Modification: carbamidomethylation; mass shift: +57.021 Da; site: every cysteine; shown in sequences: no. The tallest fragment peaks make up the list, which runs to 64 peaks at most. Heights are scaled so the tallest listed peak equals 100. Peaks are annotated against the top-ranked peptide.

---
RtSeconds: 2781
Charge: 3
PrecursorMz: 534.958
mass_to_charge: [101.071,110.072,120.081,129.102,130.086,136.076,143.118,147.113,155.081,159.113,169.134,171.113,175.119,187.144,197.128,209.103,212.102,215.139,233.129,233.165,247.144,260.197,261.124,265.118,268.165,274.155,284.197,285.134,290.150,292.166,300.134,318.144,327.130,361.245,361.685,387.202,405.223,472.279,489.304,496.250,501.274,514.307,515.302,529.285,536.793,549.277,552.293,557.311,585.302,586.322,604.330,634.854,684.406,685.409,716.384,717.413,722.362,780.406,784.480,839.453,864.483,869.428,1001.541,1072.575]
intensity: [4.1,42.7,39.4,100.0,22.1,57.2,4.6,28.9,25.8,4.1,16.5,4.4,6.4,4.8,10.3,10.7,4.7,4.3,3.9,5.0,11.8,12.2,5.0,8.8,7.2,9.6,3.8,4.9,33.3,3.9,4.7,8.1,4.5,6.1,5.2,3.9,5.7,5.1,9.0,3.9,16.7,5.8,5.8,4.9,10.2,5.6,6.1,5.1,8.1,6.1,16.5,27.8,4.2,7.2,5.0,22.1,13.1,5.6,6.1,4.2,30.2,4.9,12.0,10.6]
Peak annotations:
101.071: imm Q
110.072: imm H
120.081: imm F
129.102: y1-H2O+
130.086: y1-NH3+
136.076: imm Y
143.118: int(VA-CO)
147.113: y1+
169.134: int(PV-CO)
171.113: int(VA)
187.144: int(TL-CO)
197.128: int(PV)
209.103: int(AH)
215.139: int(TL)
233.129: int(YP-CO)
260.197: y2+
261.124: int(YP)
268.165: int(PVA)
285.134: int(HF)
318.144: b2-NH3+
361.245: y3+
361.685: b6-NH3++
405.223: int(PVAH)
472.279: y4-NH3+
489.304: y4+
501.274: y8++
529.285: parent-NH3+++
536.793: y9++
549.277: b9-NH3++
552.293: int(PVAHF)
585.302: b5-NH3+
586.322: y10++
604.330: y5+
634.854: y11++
716.384: y12++
717.413: y6+
722.362: b6-NH3+
864.483: y7+
869.428: b7-NH3+
1001.541: y8+
1072.575: y9+
Sequences that fit:
#1 K[Carbamyl]YPVAHFIDQTLK (65%)
#2 [Carbamyl]-KYPVAHFIDQTLK (25%)
The peaks do not settle the modification site.
Species: Homo sapiens | Measured neutral mass: 1601.852 Da

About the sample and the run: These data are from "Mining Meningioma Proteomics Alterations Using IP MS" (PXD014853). Source species: Homo sapiens. Recorded for this sample: material: brain tumor tissue lysate; treatment: immunoprecipitation with anti-ANXA2 antibody; extract: ANXA2 immunoprecipitate, SDS-PAGE separated. Enzyme: trypsin. Fragmentation was carried out by HCD, with Q Exactive as the instrument.